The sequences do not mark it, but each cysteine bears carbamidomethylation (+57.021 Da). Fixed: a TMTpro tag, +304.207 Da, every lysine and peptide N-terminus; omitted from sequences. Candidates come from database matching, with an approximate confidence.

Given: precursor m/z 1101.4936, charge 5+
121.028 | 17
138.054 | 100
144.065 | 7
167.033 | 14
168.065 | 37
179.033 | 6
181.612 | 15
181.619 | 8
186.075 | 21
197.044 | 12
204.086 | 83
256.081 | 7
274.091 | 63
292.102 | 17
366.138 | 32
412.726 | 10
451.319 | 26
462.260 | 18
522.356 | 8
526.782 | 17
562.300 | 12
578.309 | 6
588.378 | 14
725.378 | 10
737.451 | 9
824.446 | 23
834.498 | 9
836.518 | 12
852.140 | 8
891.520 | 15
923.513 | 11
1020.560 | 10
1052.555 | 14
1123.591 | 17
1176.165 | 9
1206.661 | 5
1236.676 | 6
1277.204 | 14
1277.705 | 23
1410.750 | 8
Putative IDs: no confident match

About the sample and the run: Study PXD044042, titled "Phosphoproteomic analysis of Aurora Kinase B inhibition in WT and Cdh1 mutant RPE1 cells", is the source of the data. The sample analysed here came from Homo sapiens. Recorded for this sample: strain: RPE1; material: cells; tmt mix: wild type and Cdh1 mutant, barasertib and untreated. Peptides were produced with trypsin as the protease. Mass spectrometer: Orbitrap Eclipse. Fragmentation method: HCD.